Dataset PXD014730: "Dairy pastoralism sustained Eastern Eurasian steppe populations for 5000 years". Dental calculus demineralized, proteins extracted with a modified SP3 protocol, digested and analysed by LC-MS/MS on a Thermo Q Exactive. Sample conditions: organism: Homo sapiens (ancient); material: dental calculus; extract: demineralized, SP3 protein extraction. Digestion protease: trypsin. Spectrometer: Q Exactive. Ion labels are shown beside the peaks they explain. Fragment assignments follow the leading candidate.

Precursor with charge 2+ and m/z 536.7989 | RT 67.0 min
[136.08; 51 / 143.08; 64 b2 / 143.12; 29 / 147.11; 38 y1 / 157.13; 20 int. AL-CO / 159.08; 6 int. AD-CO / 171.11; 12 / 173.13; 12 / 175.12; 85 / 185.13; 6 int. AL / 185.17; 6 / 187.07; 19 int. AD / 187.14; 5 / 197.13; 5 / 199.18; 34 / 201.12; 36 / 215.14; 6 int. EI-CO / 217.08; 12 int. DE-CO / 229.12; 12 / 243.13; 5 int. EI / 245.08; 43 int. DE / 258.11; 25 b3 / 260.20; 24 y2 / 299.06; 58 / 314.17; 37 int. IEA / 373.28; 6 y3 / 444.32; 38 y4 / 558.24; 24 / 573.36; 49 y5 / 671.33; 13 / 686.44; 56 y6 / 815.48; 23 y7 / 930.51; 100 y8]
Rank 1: AADEIEALLK (0.99)
PTMs: none
Molecular formula: C47H81N11O17
Calculated mass: 1071.5812 Da
Precursor error: +1.9 ppm
Intensity explained: 60%
Neutral mass: 1071.583 Da
Order taken from the database: none